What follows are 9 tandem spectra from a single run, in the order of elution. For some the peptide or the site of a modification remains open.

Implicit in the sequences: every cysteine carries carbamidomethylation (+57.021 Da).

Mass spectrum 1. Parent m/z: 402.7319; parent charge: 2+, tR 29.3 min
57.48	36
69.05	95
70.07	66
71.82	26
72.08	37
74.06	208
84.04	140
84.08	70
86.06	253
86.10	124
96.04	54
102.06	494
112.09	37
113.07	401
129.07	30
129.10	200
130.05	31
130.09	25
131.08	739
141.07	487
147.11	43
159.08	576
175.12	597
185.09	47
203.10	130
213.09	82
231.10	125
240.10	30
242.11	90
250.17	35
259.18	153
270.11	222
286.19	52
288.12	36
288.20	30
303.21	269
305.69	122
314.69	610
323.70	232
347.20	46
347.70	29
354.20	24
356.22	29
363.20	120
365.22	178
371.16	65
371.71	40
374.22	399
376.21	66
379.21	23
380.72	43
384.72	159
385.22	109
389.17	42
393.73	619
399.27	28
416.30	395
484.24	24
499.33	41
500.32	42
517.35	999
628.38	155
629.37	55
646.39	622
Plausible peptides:
  GTETLKR, 0.99
Matched intensity: 79%; Cleavages seen: 6 of 6; From protein: Outer membrane protein transport protein (Ompp1/fadl/todx) (PBR_1255, D8DTK4); Species: Segatella baroniae
Fragment ions: 74.06 (imm. T) | 84.04 (imm. E-H2O) | 84.08 (imm. K-NH3) | 86.10 (imm. L/I) | 102.06 (imm. E) | 112.09 (imm. R-NH3) | 131.08 (a2+) | 141.07 (b2-H2O+) | 159.08 (b2+) | 175.12 (y1+) | 203.10 (int TE-CO) | 213.09 (int TE-H2O) | 231.10 (int TE) | 250.17 (y4-H2O++) | 259.18 (y4++) | 270.11 (b3-H2O+) | 286.19 (y2-NH3+) | 288.12 (b3+) | 303.21 (y2+) | 314.69 (y5-H2O++) | 323.70 (y5++) | 365.22 (y6-H2O++) | 371.16 (b4-H2O+) | 374.22 (y6++) | 389.17 (b4+) | 393.73 (p-H2O++) | 399.27 (y3-NH3+) | 416.30 (y3+) | 484.24 (b5-H2O+) | 499.33 (y4-H2O+) | 500.32 (y4-NH3+) | 517.35 (y4+) | 628.38 (y5-H2O+) | 646.39 (y5+)

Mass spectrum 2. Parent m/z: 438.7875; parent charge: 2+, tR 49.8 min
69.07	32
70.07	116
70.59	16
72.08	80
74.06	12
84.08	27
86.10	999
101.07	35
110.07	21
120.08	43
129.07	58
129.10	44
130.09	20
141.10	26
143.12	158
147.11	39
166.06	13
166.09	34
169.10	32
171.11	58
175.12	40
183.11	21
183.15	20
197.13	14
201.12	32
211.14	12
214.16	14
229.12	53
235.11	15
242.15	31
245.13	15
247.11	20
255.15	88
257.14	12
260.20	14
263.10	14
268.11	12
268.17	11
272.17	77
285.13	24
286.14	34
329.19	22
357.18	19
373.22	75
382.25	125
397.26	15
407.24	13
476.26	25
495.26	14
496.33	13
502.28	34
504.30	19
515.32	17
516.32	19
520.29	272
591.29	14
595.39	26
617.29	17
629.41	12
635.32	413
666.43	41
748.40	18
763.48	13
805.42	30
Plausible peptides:
  LPAVVHIK, 0.98
Matched intensity: 52%; Cleavages seen: 7 of 7; From protein: Probable periplasmic serine endoprotease DegP-like (htrA, D8DWJ3); Species: Segatella baroniae
Fragment ions: 70.07 (imm. P) | 72.08 (imm. V) | 84.08 (imm. K-NH3) | 86.10 (imm. L/I) | 110.07 (imm. H) | 129.10 (y1-H2O+) | 130.09 (y1-NH3+) | 141.10 (int PA-CO) | 143.12 (int AV-CO) | 147.11 (y1+) | 169.10 (int PA) | 171.11 (int AV) | 183.15 (a2+) | 211.14 (b2+) | 260.20 (y2+) | 268.17 (int PAV) | 382.25 (y7++) | 397.26 (y3+) | 407.24 (int AVVH) | 496.33 (y4+) | 504.30 (int PAVVH) | 595.39 (y5+) | 666.43 (y6+) | 763.48 (y7+)

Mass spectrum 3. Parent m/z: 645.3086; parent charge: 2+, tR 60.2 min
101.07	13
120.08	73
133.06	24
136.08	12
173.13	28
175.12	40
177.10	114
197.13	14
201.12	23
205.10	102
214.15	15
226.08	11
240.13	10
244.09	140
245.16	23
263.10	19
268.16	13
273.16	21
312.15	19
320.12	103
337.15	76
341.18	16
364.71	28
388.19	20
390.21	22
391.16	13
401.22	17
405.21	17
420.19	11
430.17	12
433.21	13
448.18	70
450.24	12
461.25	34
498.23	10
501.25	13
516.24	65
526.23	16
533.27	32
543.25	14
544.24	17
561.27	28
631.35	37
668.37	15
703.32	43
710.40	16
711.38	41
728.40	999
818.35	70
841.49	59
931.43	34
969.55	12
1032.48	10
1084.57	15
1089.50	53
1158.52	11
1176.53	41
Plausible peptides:
  LSGTIDW(+15.99)YYR, 0.40
  anything else, 0.60
Fragment ions: 136.08 (imm. Y) | 173.13 (a2+) | 175.12 (y1+) | 201.12 (b2+) | 240.13 (b3-H2O+) | 341.18 (b4-H2O+) | 501.25 (y3+) | 703.32 (y4+) | 818.35 (y5+) | 931.43 (y6+) | 1032.48 (y7+) | 1089.50 (y8+) | 1158.52 (y9-H2O+) | 1176.53 (y9+)

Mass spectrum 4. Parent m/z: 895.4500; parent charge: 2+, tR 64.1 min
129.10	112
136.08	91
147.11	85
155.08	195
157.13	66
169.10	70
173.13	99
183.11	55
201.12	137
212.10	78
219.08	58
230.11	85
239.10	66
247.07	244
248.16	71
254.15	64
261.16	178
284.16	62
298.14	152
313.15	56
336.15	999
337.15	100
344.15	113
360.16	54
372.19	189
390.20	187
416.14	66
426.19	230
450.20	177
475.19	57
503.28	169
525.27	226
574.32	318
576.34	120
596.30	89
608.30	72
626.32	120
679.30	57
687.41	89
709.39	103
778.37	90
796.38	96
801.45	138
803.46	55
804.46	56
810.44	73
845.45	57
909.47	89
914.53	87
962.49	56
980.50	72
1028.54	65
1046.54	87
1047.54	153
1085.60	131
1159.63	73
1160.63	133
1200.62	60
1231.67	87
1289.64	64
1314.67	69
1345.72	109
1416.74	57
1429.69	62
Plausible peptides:
  AIPAEQVTSTITQNPGY, 0.90
Matched intensity: 34%; Cleavages seen: 6 of 16; From protein: Outer membrane protein (PBR_0331, D8DXY2); Species: Segatella baroniae
Fragment ions: 136.08 (imm. Y) | 157.13 (a2+) | 239.10 (y2+) | 298.14 (int PAE) | 336.15 (y3+) | 344.15 (int TQN) | 426.19 (int PAEQ) | 450.20 (y4+) | 525.27 (int PAEQV) | 626.32 (int PAEQVT) | 679.30 (y6+) | 709.39 (b7+) | 810.44 (b8+) | 980.50 (b10-H2O+)

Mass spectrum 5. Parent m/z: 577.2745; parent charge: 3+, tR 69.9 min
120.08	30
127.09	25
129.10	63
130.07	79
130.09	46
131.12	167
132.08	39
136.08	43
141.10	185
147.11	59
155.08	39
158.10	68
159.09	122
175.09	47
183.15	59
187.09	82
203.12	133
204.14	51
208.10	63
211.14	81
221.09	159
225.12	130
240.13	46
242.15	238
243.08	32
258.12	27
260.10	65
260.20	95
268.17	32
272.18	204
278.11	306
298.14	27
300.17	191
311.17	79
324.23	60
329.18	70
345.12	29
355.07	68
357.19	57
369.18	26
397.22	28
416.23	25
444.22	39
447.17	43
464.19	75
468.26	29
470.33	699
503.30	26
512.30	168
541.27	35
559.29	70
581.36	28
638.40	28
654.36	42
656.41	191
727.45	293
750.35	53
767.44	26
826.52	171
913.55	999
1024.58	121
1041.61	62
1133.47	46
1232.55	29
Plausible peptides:
  MVGPIVSELANDYDGK plus a sodium ion in place of a proton (+21.982 Da), site not determined, 0.40
  anything else, 0.60
Fragment ions: 129.10 (y1-H2O+) | 130.09 (y1-NH3+) | 136.08 (imm. Y) | 147.11 (y1+) | 203.12 (a2+) | 204.14 (y2+) | 750.35 (y14++) | 1133.47 (y10+) | 1232.55 (y11+)

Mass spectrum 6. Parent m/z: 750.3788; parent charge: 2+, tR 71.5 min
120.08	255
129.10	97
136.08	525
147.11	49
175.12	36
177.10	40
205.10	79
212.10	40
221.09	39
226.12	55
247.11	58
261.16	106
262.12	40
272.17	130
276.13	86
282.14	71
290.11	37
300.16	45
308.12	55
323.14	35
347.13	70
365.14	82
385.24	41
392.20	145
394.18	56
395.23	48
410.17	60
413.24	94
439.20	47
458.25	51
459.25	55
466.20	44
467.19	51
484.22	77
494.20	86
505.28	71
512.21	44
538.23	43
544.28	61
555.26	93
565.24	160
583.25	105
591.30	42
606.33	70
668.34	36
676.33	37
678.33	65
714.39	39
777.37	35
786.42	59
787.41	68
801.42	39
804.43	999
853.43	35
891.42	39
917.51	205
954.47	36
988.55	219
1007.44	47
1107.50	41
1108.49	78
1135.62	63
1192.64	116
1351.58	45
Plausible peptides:
  SGYGFAIPTTIMNK, 0.99
Matched intensity: 77%; Cleavages seen: 10 of 13; From protein: Probable periplasmic serine endoprotease DegP-like (htrA, D8DWJ3); Species: Segatella baroniae
Fragment ions: 120.08 (imm. F) | 129.10 (y1-H2O+) | 136.08 (imm. Y) | 147.11 (y1+) | 177.10 (int GF-CO) | 205.10 (int GF) | 221.09 (int GY) | 261.16 (y2+) | 276.13 (int GFA) | 282.14 (int PTT-H2O) | 290.11 (b3-H2O+) | 300.16 (int PTT) | 308.12 (b3+) | 347.13 (b4-H2O+) | 365.14 (b4+) | 392.20 (y3+) | 413.24 (int IPTT) | 439.20 (int YGFA) | 459.25 (y8++) | 484.22 (a5+) | 494.20 (b5-H2O+) | 505.28 (y4+) | 512.21 (b5+) | 544.28 (int PTTIM) | 555.26 (a6+) | 565.24 (b6-H2O+) | 583.25 (b6+) | 606.33 (y5+) | 678.33 (b7-H2O+) | 786.42 (y7-H2O+) | 787.41 (y7-NH3+) | 804.43 (y7+) | 917.51 (y8+) | 988.55 (y9+) | 1135.62 (y10+) | 1192.64 (y11+)

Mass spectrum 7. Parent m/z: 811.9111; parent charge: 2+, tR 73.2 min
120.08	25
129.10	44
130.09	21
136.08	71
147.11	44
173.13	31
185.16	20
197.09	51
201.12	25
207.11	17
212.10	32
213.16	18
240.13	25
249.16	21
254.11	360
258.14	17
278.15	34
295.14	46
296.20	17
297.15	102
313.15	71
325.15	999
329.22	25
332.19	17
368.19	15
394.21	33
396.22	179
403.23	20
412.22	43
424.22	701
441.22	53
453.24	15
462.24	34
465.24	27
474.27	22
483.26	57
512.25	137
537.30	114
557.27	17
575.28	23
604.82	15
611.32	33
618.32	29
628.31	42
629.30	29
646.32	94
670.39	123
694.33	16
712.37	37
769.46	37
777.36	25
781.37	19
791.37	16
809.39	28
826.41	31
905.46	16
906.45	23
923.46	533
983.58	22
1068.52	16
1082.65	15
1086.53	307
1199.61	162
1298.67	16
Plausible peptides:
  VN(-17.03)GAVLYPNTVAYMK, 0.75
  anything else, 0.25
Fragment ions: 129.10 (y1-H2O+) | 130.09 (y1-NH3+) | 136.08 (imm. Y) | 147.11 (y1+) | 173.13 (int TV-CO) | 185.16 (int VL-CO) | 197.09 (b2+) | 201.12 (int TV) | 212.10 (int PN) | 213.16 (int VL) | 254.11 (b3+) | 278.15 (y2+) | 295.14 (int PNT-H2O) | 297.15 (a4+) | 313.15 (int PNT) | 325.15 (b4+) | 396.22 (a5+) | 412.22 (int PNTV) | 424.22 (b5+) | 441.22 (y3+) | 462.24 (y8++) | 483.26 (int PNTVA) | 512.25 (y4+) | 537.30 (b6+) | 611.32 (y5+) | 646.32 (int PNTVAY) | 712.37 (y6+) | 809.39 (y7-NH3+) | 826.41 (y7+) | 905.46 (y8-H2O+) | 923.46 (y8+) | 1068.52 (y9-H2O+) | 1086.53 (y9+) | 1199.61 (y10+) | 1298.67 (y11+)

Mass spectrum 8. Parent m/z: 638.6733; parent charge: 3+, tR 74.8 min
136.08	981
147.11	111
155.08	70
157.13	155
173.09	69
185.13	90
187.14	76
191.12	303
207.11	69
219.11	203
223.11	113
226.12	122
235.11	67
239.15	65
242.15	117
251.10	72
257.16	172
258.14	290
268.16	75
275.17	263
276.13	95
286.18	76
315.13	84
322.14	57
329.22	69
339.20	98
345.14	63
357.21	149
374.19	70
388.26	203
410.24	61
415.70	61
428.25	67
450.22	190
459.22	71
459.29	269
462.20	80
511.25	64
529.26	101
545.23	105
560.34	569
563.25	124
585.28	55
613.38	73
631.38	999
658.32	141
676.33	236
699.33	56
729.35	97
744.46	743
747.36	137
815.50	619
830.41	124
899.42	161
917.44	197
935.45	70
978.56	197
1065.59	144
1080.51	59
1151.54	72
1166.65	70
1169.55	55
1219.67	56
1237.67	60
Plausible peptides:
  FAGADTLATSYALATAIQK with an M+1 precursor, 0.99
Matched intensity: 86%; Cleavages seen: 16 of 18; From protein: Protein FixA (etfB, D8DYC5); Species: Segatella baroniae
Fragment ions: 136.08 (imm. Y) | 147.11 (y1+) | 155.08 (int AT-H2O) | 157.13 (int LA-CO) | 173.09 (int AT) | 185.13 (int LA) | 191.12 (a2+) | 207.11 (int YA-CO) | 219.11 (b2+) | 223.11 (int SY-CO) | 235.11 (int YA) | 242.15 (int IQ) | 251.10 (int SY) | 257.16 (y2-H2O+) | 258.14 (y2-NH3+) | 268.16 (int TLA-H2O) | 275.17 (y2+) | 276.13 (b3+) | 286.18 (int TLA) | 315.13 (int AGAD) | 322.14 (int SYA) | 345.14 (int GADT) | 357.21 (int ALAT) | 388.26 (y3+) | 459.29 (y4+) | 462.20 (b5+) | 545.23 (b6-H2O+) | 560.34 (y5+) | 563.25 (b6+) | 631.38 (y6+) | 658.32 (b7-H2O+) | 676.33 (b7+) | 729.35 (b8-H2O+) | 744.46 (y7+) | 747.36 (b8+) | 815.50 (y8+) | 830.41 (b9-H2O+) | 917.44 (b10-H2O+) | 935.45 (b10+) | 978.56 (y9+) | 1065.59 (y10+) | 1080.51 (b11-H2O+) | 1151.54 (b12-H2O+) | 1166.65 (y11+) | 1169.55 (b12+) | 1219.67 (y12-H2O+) | 1237.67 (y12+)

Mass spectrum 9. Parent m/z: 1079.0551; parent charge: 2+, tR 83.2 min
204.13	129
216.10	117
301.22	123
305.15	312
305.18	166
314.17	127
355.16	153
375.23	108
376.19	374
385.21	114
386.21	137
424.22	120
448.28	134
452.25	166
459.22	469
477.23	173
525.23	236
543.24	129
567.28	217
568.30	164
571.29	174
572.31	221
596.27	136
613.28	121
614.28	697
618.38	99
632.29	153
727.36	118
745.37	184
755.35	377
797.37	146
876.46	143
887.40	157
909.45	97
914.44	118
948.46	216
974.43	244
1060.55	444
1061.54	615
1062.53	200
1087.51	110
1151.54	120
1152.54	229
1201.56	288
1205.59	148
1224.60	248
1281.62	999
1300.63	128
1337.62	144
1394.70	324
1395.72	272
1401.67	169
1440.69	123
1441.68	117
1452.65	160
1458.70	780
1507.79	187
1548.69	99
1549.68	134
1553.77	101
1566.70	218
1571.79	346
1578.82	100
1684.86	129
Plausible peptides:
  GLNTSLLGTVNLSNW(+15.99)FGGYK, 0.75
  anything else, 0.25
Fragment ions: 424.22 (y4+) | 571.29 (y5+) | 887.40 (y7+) | 974.43 (y8+) | 1087.51 (y9+) | 1201.56 (y10+) | 1300.63 (y11+) | 1401.67 (y12+) | 1440.69 (y13-H2O+) | 1441.68 (y13-NH3+) | 1458.70 (y13+) | 1553.77 (y14-H2O+) | 1571.79 (y14+) | 1684.86 (y15+)

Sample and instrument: Taxon: Segatella baroniae B14. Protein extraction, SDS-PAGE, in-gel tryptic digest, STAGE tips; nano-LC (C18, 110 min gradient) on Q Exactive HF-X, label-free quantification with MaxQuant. Enzyme: trypsin. MS2 fragmentation method: HCD.